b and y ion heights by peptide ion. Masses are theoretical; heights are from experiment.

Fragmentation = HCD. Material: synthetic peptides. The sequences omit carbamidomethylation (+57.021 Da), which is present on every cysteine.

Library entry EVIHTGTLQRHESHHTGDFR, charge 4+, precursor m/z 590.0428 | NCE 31
1. 322.187=999 (y2)
2. 672.656=460 (y17^3)
3. 626.970=368 (y16^3)
4. 595.283=292 (y5)
5. 229.118=241 (b2)
6. 366.675=223 (y6^2)
7. 710.351=201 (y18^3)
8. 889.427=175 (y15^2)
9. 593.287=163 (y15^3)
10. 679.328=140 (b18^3)
11. 175.119=137 (y1)
12. 732.342=76 (y6)
13. 939.951=58 (y16^2)

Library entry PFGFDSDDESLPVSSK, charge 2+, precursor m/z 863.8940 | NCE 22
1. 517.298=999 (y5)
2. 1163.543=369 (y11)
3. 1210.490=353 (b11)
4. 564.245=330 (b5)
5. 245.128=288 (b2)
6. 321.177=275 (y3)
7. 1278.570=237 (y12)
8. 1482.659=230 (y14)
9. 147.113=179 (y1)
10. 815.368=169 (y15^2)
11. 961.484=156 (y9)
12. 302.150=130 (b3)
13. 449.218=128 (b4)
14. 717.414=112 (y7)
15. 766.304=108 (b7)
16. 1076.511=90 (y10)
17. 630.382=77 (y6)
18. 234.145=72 (y2)

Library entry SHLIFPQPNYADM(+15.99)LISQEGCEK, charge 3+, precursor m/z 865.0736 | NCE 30
1. 837.341=999 (y7)
2. 598.335=633 (b5)
3. 338.182=539 (b3)
4. 950.425=519 (y8)
5. 823.446=498 (b7)
6. 451.266=478 (b4)
7. 225.098=332 (b2)
8. 493.208=303 (y4)
9. 622.250=209 (y5)
10. 1063.509=169 (y9)
11. 147.113=119 (y1)
12. 885.887=119 (y15^2)
13. 750.309=112 (y6)
14. 1034.542=106 (b9)
15. 1325.571=102 (y11)
16. 1396.608=85 (y12)
17. 765.856=51 (b13^2)
18. 692.338=46 (b12^2)
19. 822.398=36 (b14^2)
20. 436.186=33 (y3)

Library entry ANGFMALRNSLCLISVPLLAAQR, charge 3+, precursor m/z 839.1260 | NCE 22
1. 768.473=999 (y7)
2. 954.573=396 (y9)
3. 724.860=302 (b13^2)
4. 781.403=239 (b14^2)
5. 384.740=169 (y7^2)
6. 824.919=140 (b15^2)
7. 668.318=138 (b12^2)
8. 867.541=121 (y8)
9. 1067.657=80 (y10)
10. 445.252=49 (y4)
11. 874.453=45 (b16^2)
12. 1175.599=44 (b11)
13. 374.215=28 (y3)
14. 1747.898=27 (b16)
15. 558.336=26 (y5)
16. 1165.645=19 (y21^2)
17. 303.178=17 (y2)
18. 671.420=14 (y6)

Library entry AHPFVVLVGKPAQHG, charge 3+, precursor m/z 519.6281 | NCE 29
1. 209.103=999 (b2)
2. 674.890=763 (y13^2)
3. 509.247=341 (y5)
4. 694.363=255 (y7)
5. 793.432=233 (y8)
6. 637.342=154 (y6)
7. 906.516=153 (y9)
8. 764.445=134 (b7)
9. 213.098=114 (y2)
10. 651.361=111 (b6)
11. 1005.584=94 (y10)
12. 863.514=81 (b8)
13. 552.830=81 (y11^2)
14. 552.293=62 (b5)
15. 1104.652=53 (y11)